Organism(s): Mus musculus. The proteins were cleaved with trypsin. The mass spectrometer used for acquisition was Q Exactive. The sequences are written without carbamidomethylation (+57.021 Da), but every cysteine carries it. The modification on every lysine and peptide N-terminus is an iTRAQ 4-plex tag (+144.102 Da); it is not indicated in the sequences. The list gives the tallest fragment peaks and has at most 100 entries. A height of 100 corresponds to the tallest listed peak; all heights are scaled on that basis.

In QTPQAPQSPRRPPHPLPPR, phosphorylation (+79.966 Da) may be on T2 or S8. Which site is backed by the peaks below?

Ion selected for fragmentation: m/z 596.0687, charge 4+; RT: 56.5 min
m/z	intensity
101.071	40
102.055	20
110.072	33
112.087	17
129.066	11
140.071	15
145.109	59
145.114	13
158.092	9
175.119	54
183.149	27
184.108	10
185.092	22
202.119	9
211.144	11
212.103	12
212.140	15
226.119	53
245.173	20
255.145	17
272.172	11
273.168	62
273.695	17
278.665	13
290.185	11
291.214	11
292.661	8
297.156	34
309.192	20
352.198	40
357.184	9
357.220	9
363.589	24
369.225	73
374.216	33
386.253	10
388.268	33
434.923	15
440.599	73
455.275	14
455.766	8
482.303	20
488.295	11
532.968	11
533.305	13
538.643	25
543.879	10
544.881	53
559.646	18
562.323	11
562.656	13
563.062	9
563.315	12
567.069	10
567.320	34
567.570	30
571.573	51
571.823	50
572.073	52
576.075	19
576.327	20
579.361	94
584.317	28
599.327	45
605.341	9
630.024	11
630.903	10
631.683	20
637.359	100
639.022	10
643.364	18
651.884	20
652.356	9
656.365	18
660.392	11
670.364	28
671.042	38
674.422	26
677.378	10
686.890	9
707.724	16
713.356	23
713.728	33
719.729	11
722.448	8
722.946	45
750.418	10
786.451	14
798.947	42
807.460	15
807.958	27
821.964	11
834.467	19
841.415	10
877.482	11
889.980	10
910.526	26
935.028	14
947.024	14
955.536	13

The modification resides on S8; written in full, QTPQAPQS[Phospho]PRRPPHPLPPR. b(2) at 374.216, b(4) at 599.327 and b(5) at 670.364 can be explained by S8 but not by T2.

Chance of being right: 99%
Marked peaks:
| m/z | ion |
|---|---|
| 101.071 | Imm-Q |
| 110.072 | Imm-H |
| 112.087 | Imm-R-NH3 |
| 145.109 | whole tag |
| 158.092 | y(1)-NH3 |
| 175.119 | y(1) |
| 245.173 | a(1) |
| 255.145 | y(2)-NH3 |
| 272.172 | y(2) |
| 273.168 | b(1) |
| 290.185 | y(5)++ |
| 297.156 | int PQA |
| 352.198 | y(3)-NH3 |
| 369.225 | y(3) |
| 374.216 | b(2) |
| 440.599 | y(11)+++ |
| 455.766 | y(8)++ |
| 571.573 | parent-H3PO4++++ |
| 571.823 | parent-H3PO4++++ iso1 |
| 572.073 | parent-H3PO4++++ iso2 |
| 579.361 | y(5) |
| 599.327 | b(4) |
| 651.884 | y(11)-NH3++ |
| 652.356 | b(5)-H2O |
| 660.392 | y(11)++ |
| 670.364 | b(5) |
| 807.460 | y(14)-H3PO4++ |
| 807.958 | y(14)-H3PO4++ iso1 |
| 910.526 | y(8) |
| 955.536 | y(17)-H3PO4++ |